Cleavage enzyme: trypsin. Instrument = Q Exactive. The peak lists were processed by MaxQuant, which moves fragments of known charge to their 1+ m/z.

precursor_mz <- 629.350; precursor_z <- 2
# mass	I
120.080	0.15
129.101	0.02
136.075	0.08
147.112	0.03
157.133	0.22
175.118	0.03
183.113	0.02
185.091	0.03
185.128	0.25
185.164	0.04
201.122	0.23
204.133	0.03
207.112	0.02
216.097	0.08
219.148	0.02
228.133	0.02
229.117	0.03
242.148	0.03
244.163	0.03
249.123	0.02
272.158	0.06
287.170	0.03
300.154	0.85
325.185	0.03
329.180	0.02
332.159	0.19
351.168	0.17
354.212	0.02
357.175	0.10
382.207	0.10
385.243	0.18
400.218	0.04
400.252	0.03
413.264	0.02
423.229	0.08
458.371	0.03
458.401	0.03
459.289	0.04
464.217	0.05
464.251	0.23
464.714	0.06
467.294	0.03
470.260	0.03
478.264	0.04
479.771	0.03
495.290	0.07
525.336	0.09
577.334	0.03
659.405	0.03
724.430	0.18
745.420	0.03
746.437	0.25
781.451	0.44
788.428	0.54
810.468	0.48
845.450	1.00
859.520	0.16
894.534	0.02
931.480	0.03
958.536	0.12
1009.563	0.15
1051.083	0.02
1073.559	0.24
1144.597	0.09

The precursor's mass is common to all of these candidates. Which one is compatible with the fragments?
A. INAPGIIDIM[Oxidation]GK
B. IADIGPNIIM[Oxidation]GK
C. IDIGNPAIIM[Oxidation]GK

The answer is B. In terms of matched b and y ions, the counts are 6 for A, 15 for B and 8 for C.

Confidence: 90%
Matched peaks: 129.101 [y1-18], 147.112 [y1], 157.133 [a2], 185.128 [b2], 201.122 [int(DI-28)], 204.133 [y2], 228.133 [int(NI)], 229.117 [int(DI)], 272.158 [a3], 287.170 [y3-64], 300.154 [b3], 325.185 [int(PNI)], 351.168 [y3], 357.175 [int(ADIG)], 382.207 [int(IGPN)], 400.252 [y4-64], 423.229 [y8^2], 464.251 [y4], 470.260 [b5], 479.771 [y9^2], 577.334 [y5], 724.430 [y7-64], 781.451 [y8-64], 788.428 [y7], 845.450 [y8], 894.534 [y9-64], 958.536 [y9], 1009.563 [y10-64], 1073.559 [y10], 1144.597 [y11]